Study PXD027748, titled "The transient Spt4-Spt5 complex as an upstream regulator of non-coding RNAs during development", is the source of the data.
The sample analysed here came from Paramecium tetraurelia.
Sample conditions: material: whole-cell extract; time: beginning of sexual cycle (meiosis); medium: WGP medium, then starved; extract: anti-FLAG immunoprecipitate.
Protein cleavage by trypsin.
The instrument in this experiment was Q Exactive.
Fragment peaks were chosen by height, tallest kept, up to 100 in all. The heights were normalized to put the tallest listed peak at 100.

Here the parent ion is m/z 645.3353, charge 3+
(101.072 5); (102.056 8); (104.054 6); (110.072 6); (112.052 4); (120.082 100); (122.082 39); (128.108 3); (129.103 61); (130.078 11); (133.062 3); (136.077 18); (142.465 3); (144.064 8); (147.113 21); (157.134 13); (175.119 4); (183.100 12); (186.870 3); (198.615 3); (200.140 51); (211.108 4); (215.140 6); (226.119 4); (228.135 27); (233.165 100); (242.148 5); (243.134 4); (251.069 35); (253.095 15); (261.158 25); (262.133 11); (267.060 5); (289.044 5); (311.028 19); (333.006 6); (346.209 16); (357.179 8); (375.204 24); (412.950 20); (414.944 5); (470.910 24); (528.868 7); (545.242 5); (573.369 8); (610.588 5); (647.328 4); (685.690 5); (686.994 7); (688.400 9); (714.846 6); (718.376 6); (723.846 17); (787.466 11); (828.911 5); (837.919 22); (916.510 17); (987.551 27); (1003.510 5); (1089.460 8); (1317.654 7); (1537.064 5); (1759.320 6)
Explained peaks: 147.113 y1, 346.209 y3, 573.369 y5, 688.400 y6, 787.466 y7, 916.510 y8, 987.551 y9, 1317.654 y12, 723.846 y13(2+), 261.158 b2, 375.204 b3, 129.103 y1-H2O, 714.846 y13-H2O(2+), 828.911 y15-NH3(2+), 233.165 a2, 200.140 internal IN-CO, 215.140 internal IE-CO, 228.135 internal IN, 243.134 internal IE, 357.179 internal NIE, 101.072 imm Q, 102.056 imm E, 120.082 imm F
Proposed sequence: FINIESDQAEVDKVAQK 0.99
Chemical formula: C84H136N22O30
Theoretical neutral mass: 1932.9793 Da
Mass error: +2.5 ppm
Cleavages seen: 11 of 16
Order not fixed by the main ion series: F1-I2, S6-Q8, K13-V14, A15-Q16